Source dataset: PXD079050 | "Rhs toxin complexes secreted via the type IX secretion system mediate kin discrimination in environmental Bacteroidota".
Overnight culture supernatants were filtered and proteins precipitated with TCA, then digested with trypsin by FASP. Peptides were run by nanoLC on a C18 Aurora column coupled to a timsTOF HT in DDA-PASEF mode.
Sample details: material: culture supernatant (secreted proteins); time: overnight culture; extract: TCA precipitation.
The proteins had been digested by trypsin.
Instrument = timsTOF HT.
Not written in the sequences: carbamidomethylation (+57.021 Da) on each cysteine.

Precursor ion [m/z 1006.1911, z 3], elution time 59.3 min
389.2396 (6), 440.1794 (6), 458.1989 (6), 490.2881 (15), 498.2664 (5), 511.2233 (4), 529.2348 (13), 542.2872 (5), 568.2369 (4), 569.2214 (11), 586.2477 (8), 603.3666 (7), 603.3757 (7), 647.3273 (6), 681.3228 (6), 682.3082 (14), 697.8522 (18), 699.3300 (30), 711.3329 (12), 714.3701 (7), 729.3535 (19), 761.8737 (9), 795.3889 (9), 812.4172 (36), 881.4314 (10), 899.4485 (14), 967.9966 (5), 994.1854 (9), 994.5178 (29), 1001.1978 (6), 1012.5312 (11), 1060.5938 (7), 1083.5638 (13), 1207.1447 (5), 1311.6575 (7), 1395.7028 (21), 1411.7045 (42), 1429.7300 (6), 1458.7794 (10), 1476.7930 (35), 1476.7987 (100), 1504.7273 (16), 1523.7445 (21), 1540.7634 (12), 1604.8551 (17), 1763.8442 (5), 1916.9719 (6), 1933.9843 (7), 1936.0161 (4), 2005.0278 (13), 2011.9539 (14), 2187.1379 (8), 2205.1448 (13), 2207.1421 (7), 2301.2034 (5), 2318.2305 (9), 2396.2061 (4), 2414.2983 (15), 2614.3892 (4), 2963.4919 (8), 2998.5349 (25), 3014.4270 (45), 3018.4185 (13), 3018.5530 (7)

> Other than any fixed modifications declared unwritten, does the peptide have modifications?
Nope.

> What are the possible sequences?
QQEAEIISIANNTQPATFENTIITLEK (99%)

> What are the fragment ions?
389.2396 (y3) | 490.2881 (y4) | 603.3757 (y5) | 1060.5938 (y9) | 1476.7930 (y13) | 1604.8551 (y14) | 1933.9843 (y17) | 2005.0278 (y18) | 2205.1448 (y20) | 2318.2305 (y21) | 586.2477 (b5) | 699.3300 (b6) | 812.4172 (b7) | 899.4485 (b8) | 1012.5312 (b9) | 1083.5638 (b10) | 1311.6575 (b12) | 1540.7634 (b14) | 1458.7794 (y13-H2O) | 1916.9719 (y17-NH3) | 2187.1379 (y20-H2O) | 2301.2034 (y21-NH3) | 2414.2983 (y22-NH3) | 1207.1447 (y22-H2O^2+) | 440.1794 (b4-NH3) | 568.2369 (b5-H2O) | 569.2214 (b5-NH3) | 681.3228 (b6-H2O) | 682.3082 (b6-NH3) | 795.3889 (b7-NH3) | 881.4314 (b8-H2O) | 994.5178 (b9-H2O) | 1523.7445 (b14-NH3) | 458.1989 (int(NNTQ))

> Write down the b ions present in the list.
b5, b6, b7, b8, b9, b10, b12 and b14.

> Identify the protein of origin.
Dipeptidyl carboxypeptidase (D1632_05040, A0A3M7LCQ5), residues 73 to 99.

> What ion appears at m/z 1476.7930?
The ion y13 gives the peak at m/z 1476.7930; it corresponds to the last 13 residues (PATFENTIITLEK), charge 1+.